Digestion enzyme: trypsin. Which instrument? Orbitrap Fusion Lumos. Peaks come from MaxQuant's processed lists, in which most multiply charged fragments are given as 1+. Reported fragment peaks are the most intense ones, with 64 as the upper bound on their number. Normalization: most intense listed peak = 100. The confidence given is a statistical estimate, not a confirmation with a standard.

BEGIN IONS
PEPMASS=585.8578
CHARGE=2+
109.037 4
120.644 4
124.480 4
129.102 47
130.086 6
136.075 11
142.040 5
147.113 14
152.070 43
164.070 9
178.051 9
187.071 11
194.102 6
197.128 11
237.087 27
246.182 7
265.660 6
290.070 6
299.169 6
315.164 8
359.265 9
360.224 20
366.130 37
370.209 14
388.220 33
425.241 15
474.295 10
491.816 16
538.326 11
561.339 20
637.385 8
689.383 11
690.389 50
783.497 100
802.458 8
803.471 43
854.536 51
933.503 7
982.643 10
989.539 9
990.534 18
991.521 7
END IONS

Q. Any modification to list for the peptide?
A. No modification to report.

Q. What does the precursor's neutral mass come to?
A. Multiplying (m/z − 1.00728) by 2 gives a neutral mass of 1169.701 Da.

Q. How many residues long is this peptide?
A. The peptide is 11 residues long.

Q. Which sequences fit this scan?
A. STKAPVIDLVK (prob. 99%)

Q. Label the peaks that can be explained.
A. 147.113 y1 | 246.182 y2 | 359.265 y3 | 474.295 y4 | 783.497 y7 | 854.536 y8 | 982.643 y9 | 491.816 y9++ | 388.220 b4 | 129.102 y1-H2O | 130.086 y1-NH3 | 299.169 b3-H2O | 370.209 b4-H2O | 360.224 a4 | 425.241 internal PVID | 538.326 internal PVIDL